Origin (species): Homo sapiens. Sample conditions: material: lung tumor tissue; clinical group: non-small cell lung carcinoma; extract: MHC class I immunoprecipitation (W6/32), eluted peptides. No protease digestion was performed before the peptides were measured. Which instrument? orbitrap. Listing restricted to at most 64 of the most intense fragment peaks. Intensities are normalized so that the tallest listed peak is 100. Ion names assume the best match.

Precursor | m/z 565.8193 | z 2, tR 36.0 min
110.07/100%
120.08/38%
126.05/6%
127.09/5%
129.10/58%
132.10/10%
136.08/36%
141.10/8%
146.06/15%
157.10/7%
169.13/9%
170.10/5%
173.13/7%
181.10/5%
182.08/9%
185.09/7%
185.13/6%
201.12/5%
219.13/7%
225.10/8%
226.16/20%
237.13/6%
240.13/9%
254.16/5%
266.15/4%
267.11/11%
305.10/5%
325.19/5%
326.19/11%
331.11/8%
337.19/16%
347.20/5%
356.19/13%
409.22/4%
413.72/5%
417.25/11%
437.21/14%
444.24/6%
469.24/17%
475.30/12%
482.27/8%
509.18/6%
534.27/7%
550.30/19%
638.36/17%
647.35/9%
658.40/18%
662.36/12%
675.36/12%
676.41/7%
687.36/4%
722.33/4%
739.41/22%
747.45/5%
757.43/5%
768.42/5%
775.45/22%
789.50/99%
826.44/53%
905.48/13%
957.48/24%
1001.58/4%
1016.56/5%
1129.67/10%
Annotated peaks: y1 +L (132.10), y2 +S (219.13), y3 +H (356.19), y7 (768.42), y8 +H (905.48), b2 +KP (226.16), b6 (662.36), b7 +I (775.45), y2-H2O (201.12), y8-H2O++ (444.24), b7-H2O (757.43), a7 (747.45), internal HEGI (437.21), internal PHEGI (534.27), internal PHEGII (647.35), imm. H (110.07)
Hits:
* KPHEGIIHSL (almost certain)
Modifications: none
Molecular formula: C51H83N15O14
Error: -0.3 ppm
Explained intensity: 27%
Protein match: FHF complex subunit HOOK-interacting protein 2B (FHIP2B, Q86V87)
Position in protein: 462-471
Precursor neutral mass: 1129.624 Da